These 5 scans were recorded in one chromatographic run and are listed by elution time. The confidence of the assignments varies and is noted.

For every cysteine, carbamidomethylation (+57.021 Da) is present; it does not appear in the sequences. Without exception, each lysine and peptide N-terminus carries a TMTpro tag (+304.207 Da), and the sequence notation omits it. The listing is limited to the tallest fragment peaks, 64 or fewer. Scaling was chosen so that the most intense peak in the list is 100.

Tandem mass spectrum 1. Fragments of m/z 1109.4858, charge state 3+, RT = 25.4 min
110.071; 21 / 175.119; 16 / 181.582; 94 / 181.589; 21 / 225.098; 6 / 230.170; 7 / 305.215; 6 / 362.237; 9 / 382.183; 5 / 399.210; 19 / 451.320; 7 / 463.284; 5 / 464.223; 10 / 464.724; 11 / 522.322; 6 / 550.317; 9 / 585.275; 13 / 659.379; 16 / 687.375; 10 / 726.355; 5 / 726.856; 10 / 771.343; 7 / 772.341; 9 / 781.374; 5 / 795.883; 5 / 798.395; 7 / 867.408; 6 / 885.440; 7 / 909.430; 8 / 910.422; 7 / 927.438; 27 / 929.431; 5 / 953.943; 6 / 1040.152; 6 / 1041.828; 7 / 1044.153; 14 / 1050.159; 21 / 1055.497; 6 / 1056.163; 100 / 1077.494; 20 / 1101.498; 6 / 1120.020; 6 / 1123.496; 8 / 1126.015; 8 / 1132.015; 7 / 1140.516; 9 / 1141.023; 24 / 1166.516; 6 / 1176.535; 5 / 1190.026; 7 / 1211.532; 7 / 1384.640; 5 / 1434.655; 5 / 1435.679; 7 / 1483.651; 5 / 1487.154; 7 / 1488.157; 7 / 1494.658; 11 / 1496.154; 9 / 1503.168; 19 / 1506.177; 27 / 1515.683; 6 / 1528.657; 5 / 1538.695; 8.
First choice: GTSHM[Oxidation]DSSSNQTSHGVIS[Phospho]ADEGRGEHSR (45%); or GTSHM[Oxidation]DSSS[Phospho]NQTSHGVISADEGRGEHSR (15%); or GTSHM[Oxidation]DSSSNQTS[Phospho]HGVISADEGRGEHSR (10%); or GTSHM[Oxidation]DSSSNQT[Phospho]SHGVISADEGRGEHSR (5%); or another sequence or form (25%)
Assigned peaks (top candidate):
110.071; 21 H immonium / 175.119; 16 y1 / 181.582; 94 n/a / 181.589; 21 n/a / 225.098; 6 n/a / 230.170; 7 n/a / 305.215; 6 intact tag / 362.237; 9 b1 / 382.183; 5 y3-NH3 / 399.210; 19 y3 / 451.320; 7 n/a / 463.284; 5 b2 / 464.223; 10 y8 2+ / 464.724; 11 y8 2+ isotope / 522.322; 6 a3 / 550.317; 9 b3 / 585.275; 13 y5 / 659.379; 16 a4 / 687.375; 10 b4 / 726.355; 5 y14-H3PO4 2+ / 726.856; 10 n/a / 771.343; 7 n/a / 772.341; 9 n/a / 781.374; 5 y7-NH3 / 795.883; 5 n/a / 798.395; 7 y7 / 867.408; 6 n/a / 885.440; 7 b6-CH4SO / 909.430; 8 y8-H2O / 910.422; 7 n/a / 927.438; 27 y8 / 929.431; 5 n/a / 953.943; 6 n/a / 1040.152; 6 n/a / 1041.828; 7 n/a / 1044.153; 14 n/a / 1050.159; 21 n/a / 1055.497; 6 n/a / 1056.163; 100 n/a / 1077.494; 20 n/a / 1101.498; 6 n/a / 1120.020; 6 n/a / 1123.496; 8 b8 / 1126.015; 8 n/a / 1132.015; 7 n/a / 1140.516; 9 y22-H3PO4 2+ / 1141.023; 24 n/a / 1166.516; 6 n/a / 1176.535; 5 n/a / 1190.026; 7 n/a / 1211.532; 7 n/a / 1384.640; 5 n/a / 1434.655; 5 n/a / 1435.679; 7 n/a / 1483.651; 5 n/a / 1487.154; 7 n/a / 1488.157; 7 n/a / 1494.658; 11 n/a / 1496.154; 9 n/a / 1503.168; 19 n/a / 1506.177; 27 n/a / 1515.683; 6 n/a / 1528.657; 5 n/a / 1538.695; 8 n/a.

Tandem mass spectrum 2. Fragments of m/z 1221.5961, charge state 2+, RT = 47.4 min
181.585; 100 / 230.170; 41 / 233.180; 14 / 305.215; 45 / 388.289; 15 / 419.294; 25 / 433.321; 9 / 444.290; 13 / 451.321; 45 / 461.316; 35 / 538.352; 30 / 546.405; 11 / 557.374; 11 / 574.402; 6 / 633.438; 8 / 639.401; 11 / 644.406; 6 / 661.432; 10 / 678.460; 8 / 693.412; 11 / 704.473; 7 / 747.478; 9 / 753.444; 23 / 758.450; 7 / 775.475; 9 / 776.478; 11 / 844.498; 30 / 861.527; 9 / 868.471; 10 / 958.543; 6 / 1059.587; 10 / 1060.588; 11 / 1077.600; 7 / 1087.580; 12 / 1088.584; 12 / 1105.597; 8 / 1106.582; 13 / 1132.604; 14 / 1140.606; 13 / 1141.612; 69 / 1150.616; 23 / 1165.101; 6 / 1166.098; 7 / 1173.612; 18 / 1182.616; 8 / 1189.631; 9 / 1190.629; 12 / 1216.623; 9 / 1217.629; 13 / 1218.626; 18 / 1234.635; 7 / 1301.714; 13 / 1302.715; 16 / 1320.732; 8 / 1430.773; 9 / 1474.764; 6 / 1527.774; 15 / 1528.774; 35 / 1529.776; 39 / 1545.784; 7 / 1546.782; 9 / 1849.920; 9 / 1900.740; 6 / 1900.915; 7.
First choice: RLSNS[Phospho]NEELM[Oxidation]DNTSK (99%)
Modifications: phosphorylation on S5 and oxidation on M10
Calculated mass: 2441.1755 Da
Protein match: WD repeat-containing protein, putative (PF3D7_1004200, Q8IJZ5)
Location: 912-926
Order not fixed by the main ion series: S5-M10
Assigned peaks:
181.585; 100 n/a / 230.170; 41 n/a / 233.180; 14 n/a / 305.215; 45 intact tag / 388.289; 15 n/a / 419.294; 25 n/a / 433.321; 9 a1 / 444.290; 13 n/a / 451.321; 45 y1 / 461.316; 35 b1 / 538.352; 30 y2 / 546.405; 11 a2 / 557.374; 11 b2-NH3 / 574.402; 6 b2 / 633.438; 8 a3 / 639.401; 11 y3 / 644.406; 6 b3-NH3 / 661.432; 10 b3 / 678.460; 8 n/a / 693.412; 11 n/a / 704.473; 7 n/a / 747.478; 9 a4 / 753.444; 23 y4 / 758.450; 7 b4-NH3 / 775.475; 9 b4 / 776.478; 11 n/a / 844.498; 30 b5-H3PO4 / 861.527; 9 n/a / 868.471; 10 y5 / 958.543; 6 b6-H3PO4 / 1059.587; 10 n/a / 1060.588; 11 n/a / 1077.600; 7 n/a / 1087.580; 12 b7-H3PO4 / 1088.584; 12 b7-H3PO4 isotope / 1105.597; 8 n/a / 1106.582; 13 n/a / 1132.604; 14 n/a / 1140.606; 13 n/a / 1141.612; 69 n/a / 1150.616; 23 n/a / 1165.101; 6 n/a / 1166.098; 7 n/a / 1173.612; 18 n/a / 1182.616; 8 n/a / 1189.631; 9 n/a / 1190.629; 12 n/a / 1216.623; 9 b8-H3PO4 / 1217.629; 13 b8-H3PO4 isotope / 1218.626; 18 b8-H3PO4 2nd isotope / 1234.635; 7 n/a / 1301.714; 13 n/a / 1302.715; 16 n/a / 1320.732; 8 n/a / 1430.773; 9 n/a / 1474.764; 6 n/a / 1527.774; 15 n/a / 1528.774; 35 n/a / 1529.776; 39 n/a / 1545.784; 7 n/a / 1546.782; 9 n/a / 1849.920; 9 n/a / 1900.740; 6 n/a / 1900.915; 7 n/a.

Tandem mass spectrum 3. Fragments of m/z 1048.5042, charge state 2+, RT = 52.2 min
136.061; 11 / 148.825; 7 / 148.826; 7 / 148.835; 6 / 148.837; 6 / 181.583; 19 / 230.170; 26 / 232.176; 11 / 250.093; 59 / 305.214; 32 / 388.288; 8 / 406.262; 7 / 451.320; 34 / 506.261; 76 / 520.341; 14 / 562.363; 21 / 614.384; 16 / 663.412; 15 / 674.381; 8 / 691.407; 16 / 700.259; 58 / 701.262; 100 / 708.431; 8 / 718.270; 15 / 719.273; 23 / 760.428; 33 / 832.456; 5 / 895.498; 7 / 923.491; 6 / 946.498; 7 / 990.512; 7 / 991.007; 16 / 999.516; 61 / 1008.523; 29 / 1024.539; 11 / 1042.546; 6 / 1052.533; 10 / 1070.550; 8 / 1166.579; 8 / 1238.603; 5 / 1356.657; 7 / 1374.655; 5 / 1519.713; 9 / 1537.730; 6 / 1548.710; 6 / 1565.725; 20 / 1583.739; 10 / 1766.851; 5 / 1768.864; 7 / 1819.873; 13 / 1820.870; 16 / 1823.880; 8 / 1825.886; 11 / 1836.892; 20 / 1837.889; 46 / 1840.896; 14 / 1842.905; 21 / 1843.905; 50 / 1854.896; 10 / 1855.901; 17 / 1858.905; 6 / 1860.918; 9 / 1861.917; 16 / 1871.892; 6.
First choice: TRES[Phospho]YENSMYK (99%)
Modifications: phosphorylation on S4
Calculated mass: 2094.9943 Da
Protein match: DNA polymerase (PF3D7_0411900, Q9U0H1)
Location: 143-153
Order not fixed by the main ion series: Y5-E6, S8-M9
Assigned peaks:
136.061; 11 n/a / 148.825; 7 n/a / 148.826; 7 n/a / 148.835; 6 n/a / 148.837; 6 n/a / 181.583; 19 n/a / 230.170; 26 n/a / 232.176; 11 n/a / 250.093; 59 n/a / 305.214; 32 intact tag / 388.288; 8 n/a / 406.262; 7 b1 / 451.320; 34 y1 / 506.261; 76 n/a / 520.341; 14 n/a / 562.363; 21 b2 / 614.384; 16 y2 / 663.412; 15 a3 / 674.381; 8 b3-NH3 / 691.407; 16 b3 / 700.259; 58 n/a / 701.262; 100 n/a / 708.431; 8 n/a / 718.270; 15 n/a / 719.273; 23 n/a / 760.428; 33 b4-H3PO4 / 832.456; 5 y4 / 895.498; 7 n/a / 923.491; 6 b5-H3PO4 / 946.498; 7 y5 / 990.512; 7 n/a / 991.007; 16 n/a / 999.516; 61 precursor-H3PO4 2+ / 1008.523; 29 n/a / 1024.539; 11 n/a / 1042.546; 6 n/a / 1052.533; 10 b6-H3PO4 / 1070.550; 8 n/a / 1166.579; 8 b7-H3PO4 / 1238.603; 5 y7 / 1356.657; 7 n/a / 1374.655; 5 n/a / 1519.713; 9 n/a / 1537.730; 6 n/a / 1548.710; 6 n/a / 1565.725; 20 n/a / 1583.739; 10 n/a / 1766.851; 5 n/a / 1768.864; 7 n/a / 1819.873; 13 n/a / 1820.870; 16 n/a / 1823.880; 8 n/a / 1825.886; 11 n/a / 1836.892; 20 n/a / 1837.889; 46 n/a / 1840.896; 14 n/a / 1842.905; 21 n/a / 1843.905; 50 n/a / 1854.896; 10 n/a / 1855.901; 17 n/a / 1858.905; 6 n/a / 1860.918; 9 n/a / 1861.917; 16 n/a / 1871.892; 6 n/a.

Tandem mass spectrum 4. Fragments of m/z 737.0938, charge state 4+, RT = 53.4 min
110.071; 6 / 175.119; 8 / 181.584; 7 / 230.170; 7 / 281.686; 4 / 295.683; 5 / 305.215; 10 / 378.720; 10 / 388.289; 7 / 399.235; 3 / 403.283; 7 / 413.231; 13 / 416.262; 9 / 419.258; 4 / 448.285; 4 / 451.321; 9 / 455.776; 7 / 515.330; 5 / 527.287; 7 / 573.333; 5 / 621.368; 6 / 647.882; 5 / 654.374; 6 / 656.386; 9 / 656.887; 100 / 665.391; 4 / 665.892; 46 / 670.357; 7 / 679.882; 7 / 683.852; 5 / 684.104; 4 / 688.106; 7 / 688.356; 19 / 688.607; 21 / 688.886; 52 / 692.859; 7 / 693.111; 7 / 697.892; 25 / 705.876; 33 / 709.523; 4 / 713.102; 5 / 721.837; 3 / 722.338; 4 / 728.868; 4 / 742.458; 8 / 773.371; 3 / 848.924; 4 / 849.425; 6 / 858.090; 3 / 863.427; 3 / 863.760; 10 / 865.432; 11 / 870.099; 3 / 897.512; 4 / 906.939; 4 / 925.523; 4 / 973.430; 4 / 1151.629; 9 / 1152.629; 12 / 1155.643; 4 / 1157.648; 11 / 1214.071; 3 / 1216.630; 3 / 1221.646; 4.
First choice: REPS[Phospho]S[Phospho]IDCNDSYHDVVRK (85%); or another sequence or form (15%)
Modifications: phosphorylation on S4 and phosphorylation on S5
Calculated mass: 2944.3437 Da
Protein match: Deubiquitinating enzyme MINDY-3/4 conserved domain-containing protein (PF3D7_0630600, C6KTE1)
Location: 62-79
Order not fixed by the main ion series: R1-E2, P3-D7, C8-D10, S11-D14, V15-R17
Assigned peaks:
110.071; 6 H immonium / 175.119; 8 n/a / 181.584; 7 n/a / 230.170; 7 n/a / 281.686; 4 n/a / 295.683; 5 b2 2+ / 305.215; 10 intact tag / 378.720; 10 b4-H3PO4 2+ / 388.289; 7 n/a / 399.235; 3 n/a / 403.283; 7 y4 2+ / 413.231; 13 n/a / 416.262; 9 n/a / 419.258; 4 n/a / 448.285; 4 n/a / 451.321; 9 y1 / 455.776; 7 n/a / 515.330; 5 n/a / 527.287; 7 n/a / 573.333; 5 b2-NH3 / 621.368; 6 n/a / 647.882; 5 n/a / 654.374; 6 y8 2+ / 656.386; 9 n/a / 656.887; 100 n/a / 665.391; 4 n/a / 665.892; 46 n/a / 670.357; 7 n/a / 679.882; 7 n/a / 683.852; 5 n/a / 684.104; 4 n/a / 688.106; 7 n/a / 688.356; 19 n/a / 688.607; 21 n/a / 688.886; 52 n/a / 692.859; 7 n/a / 693.111; 7 n/a / 697.892; 25 n/a / 705.876; 33 n/a / 709.523; 4 n/a / 713.102; 5 n/a / 721.837; 3 n/a / 722.338; 4 n/a / 728.868; 4 n/a / 742.458; 8 n/a / 773.371; 3 n/a / 848.924; 4 y11 2+ / 849.425; 6 y11 2+ isotope / 858.090; 3 n/a / 863.427; 3 n/a / 863.760; 10 n/a / 865.432; 11 n/a / 870.099; 3 n/a / 897.512; 4 n/a / 906.939; 4 n/a / 925.523; 4 n/a / 973.430; 4 n/a / 1151.629; 9 n/a / 1152.629; 12 n/a / 1155.643; 4 n/a / 1157.648; 11 n/a / 1214.071; 3 n/a / 1216.630; 3 n/a / 1221.646; 4 n/a.

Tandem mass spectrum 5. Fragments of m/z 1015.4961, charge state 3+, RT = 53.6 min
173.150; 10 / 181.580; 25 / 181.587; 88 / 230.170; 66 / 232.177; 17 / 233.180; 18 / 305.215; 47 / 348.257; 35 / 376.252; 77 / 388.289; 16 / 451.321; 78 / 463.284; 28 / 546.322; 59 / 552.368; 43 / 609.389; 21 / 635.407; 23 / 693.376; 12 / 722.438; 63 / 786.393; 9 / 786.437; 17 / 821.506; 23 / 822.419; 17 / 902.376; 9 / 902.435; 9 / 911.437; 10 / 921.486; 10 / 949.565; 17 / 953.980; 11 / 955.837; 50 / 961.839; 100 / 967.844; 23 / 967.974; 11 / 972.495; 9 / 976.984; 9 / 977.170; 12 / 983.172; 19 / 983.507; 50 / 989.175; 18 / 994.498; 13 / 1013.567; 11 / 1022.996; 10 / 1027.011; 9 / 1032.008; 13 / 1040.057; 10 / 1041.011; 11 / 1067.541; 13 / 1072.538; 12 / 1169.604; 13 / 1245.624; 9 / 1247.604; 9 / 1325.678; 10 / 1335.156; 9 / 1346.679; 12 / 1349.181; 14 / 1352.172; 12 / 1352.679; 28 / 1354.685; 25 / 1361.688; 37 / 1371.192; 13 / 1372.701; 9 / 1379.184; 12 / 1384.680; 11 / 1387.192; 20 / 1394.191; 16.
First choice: ASTEEVS[Phospho]QERSENSIQVSM[Oxidation]TK (85%); or ASTEEVSQERSENS[Phospho]IQVSM[Oxidation]TK (5%); or ASTEEVSQERS[Phospho]ENSIQVSM[Oxidation]TK (5%)
Modifications: phosphorylation on S7 and oxidation on M19
Calculated mass: 3043.4666 Da
Protein match: Endonuclease ALBA3 (ALBA3, Q8IJX8)
Location: 2-22
Order not fixed by the main ion series: T3-E4, S7-I15, Q16-V17, S18-M19
Assigned peaks (top candidate):
173.150; 10 n/a / 181.580; 25 n/a / 181.587; 88 n/a / 230.170; 66 n/a / 232.177; 17 n/a / 233.180; 18 n/a / 305.215; 47 intact tag / 348.257; 35 a1 / 376.252; 77 b1 / 388.289; 16 n/a / 451.321; 78 y1 / 463.284; 28 b2 / 546.322; 59 b3-H2O / 552.368; 43 y2 / 609.389; 21 n/a / 635.407; 23 y3-CH4SO / 693.376; 12 b4 / 722.438; 63 y4-CH4SO / 786.393; 9 n/a / 786.437; 17 y4 / 821.506; 23 y5-CH4SO / 822.419; 17 b5 / 902.376; 9 n/a / 902.435; 9 n/a / 911.437; 10 n/a / 921.486; 10 b6 / 949.565; 17 y6-CH4SO / 953.980; 11 n/a / 955.837; 50 n/a / 961.839; 100 n/a / 967.844; 23 n/a / 967.974; 11 n/a / 972.495; 9 n/a / 976.984; 9 n/a / 977.170; 12 n/a / 983.172; 19 n/a / 983.507; 50 n/a / 989.175; 18 n/a / 994.498; 13 n/a / 1013.567; 11 y6 / 1022.996; 10 n/a / 1027.011; 9 n/a / 1032.008; 13 n/a / 1040.057; 10 n/a / 1041.011; 11 n/a / 1067.541; 13 n/a / 1072.538; 12 n/a / 1169.604; 13 n/a / 1245.624; 9 n/a / 1247.604; 9 b9-H3PO4 / 1325.678; 10 n/a / 1335.156; 9 n/a / 1346.679; 12 n/a / 1349.181; 14 n/a / 1352.172; 12 n/a / 1352.679; 28 n/a / 1354.685; 25 n/a / 1361.688; 37 n/a / 1371.192; 13 n/a / 1372.701; 9 n/a / 1379.184; 12 n/a / 1384.680; 11 n/a / 1387.192; 20 n/a / 1394.191; 16 n/a.

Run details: Biological source: Plasmodium falciparum 3D7. Sample conditions: strain: 3D7; material: schizonts; treatment: compound 2 for 2 h then washout for 15 min; extract: phosphopeptides (SMOAC TiO2 and Fe-NTA), high pH reversed-phase fraction; tmt mix: PKG-GFP control, pkg T695A and pkg T695E lines (rapamycin treated), 3 biological x 2 technical replicates; fraction: 4. Digestion: trypsin. Acquired on Orbitrap Eclipse with HCD.